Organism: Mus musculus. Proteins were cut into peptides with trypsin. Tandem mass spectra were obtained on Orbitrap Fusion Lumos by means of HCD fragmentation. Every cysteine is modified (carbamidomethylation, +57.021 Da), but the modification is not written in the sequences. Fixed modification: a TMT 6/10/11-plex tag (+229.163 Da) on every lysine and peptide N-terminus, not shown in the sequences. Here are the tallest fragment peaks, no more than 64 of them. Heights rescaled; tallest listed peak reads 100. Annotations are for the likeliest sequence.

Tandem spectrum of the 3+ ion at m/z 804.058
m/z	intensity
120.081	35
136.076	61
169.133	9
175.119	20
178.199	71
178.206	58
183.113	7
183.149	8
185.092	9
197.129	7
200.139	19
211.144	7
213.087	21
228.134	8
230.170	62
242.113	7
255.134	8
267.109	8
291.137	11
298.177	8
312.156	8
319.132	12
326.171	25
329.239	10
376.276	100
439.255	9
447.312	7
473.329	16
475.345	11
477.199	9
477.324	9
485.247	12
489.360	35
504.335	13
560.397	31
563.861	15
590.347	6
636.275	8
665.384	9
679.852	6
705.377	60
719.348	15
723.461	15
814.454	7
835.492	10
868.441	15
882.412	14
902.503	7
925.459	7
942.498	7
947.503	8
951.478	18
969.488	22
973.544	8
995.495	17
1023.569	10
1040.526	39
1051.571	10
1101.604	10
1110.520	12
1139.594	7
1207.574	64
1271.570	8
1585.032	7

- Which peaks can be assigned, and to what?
  175.119 → y1 +R
636.275 → y5
1271.570 → y10
329.239 → b1 +V
590.347 → b3 +FN
705.377 → b4 +D
868.441 → b5 +Y
969.488 → b6 +T
1040.526 → b7 +A
1139.594 → b8 +V
719.348 → y6-CH4SO
882.412 → y7-CH4SO
995.495 → y8-CH4SO
1110.520 → y9-CH4SO
1207.574 → y10-CH4SO
951.478 → b6-H2O
312.156 → int. VPD
326.171 → int. PDL
120.081 → F immonium
136.076 → Y immonium
230.170 → tag ion

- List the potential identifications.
  VFNDYTAVPDLYFENAM(ox)R
Probability correct: 0.99
Lower-ranked matches: nothing close